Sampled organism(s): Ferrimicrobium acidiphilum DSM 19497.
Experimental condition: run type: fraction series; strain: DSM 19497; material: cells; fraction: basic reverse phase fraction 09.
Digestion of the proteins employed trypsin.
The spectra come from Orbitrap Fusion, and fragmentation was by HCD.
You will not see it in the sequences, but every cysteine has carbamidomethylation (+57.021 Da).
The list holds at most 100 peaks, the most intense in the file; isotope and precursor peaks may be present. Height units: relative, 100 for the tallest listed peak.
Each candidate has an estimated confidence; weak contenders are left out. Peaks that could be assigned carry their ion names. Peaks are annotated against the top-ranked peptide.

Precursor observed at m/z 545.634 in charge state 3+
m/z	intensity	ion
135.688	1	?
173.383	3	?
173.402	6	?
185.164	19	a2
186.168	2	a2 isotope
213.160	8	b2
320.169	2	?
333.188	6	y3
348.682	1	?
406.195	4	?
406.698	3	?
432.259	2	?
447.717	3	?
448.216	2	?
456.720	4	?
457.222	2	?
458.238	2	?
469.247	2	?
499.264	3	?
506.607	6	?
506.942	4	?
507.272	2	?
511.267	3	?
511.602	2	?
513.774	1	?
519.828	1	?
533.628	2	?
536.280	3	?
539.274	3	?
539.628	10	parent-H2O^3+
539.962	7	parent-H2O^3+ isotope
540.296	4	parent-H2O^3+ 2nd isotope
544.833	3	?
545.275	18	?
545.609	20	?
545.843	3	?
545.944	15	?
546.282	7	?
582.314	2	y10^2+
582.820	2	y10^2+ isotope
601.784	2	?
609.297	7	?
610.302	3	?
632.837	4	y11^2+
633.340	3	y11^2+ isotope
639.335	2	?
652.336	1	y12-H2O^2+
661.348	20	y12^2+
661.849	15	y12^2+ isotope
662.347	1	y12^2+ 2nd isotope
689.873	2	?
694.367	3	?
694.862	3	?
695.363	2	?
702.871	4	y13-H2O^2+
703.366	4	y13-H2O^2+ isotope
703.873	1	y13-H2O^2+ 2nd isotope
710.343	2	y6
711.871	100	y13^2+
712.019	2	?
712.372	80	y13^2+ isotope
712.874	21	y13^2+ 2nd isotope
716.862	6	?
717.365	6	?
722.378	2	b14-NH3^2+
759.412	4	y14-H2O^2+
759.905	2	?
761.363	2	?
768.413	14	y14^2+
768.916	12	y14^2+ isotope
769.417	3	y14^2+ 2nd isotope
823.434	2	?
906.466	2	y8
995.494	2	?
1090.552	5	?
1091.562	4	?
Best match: VLTGTTRPVYVDGTR (99%)
Theoretical neutral mass: 1633.8788 Da; Backbone bonds with an ion: 8 of 14; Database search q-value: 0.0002; Protein: Leucine-binding protein domain-containing protein (FEAC_01550, A0A0D8FY18); Residues: 364-378; Precursor neutral mass: 1633.880 Da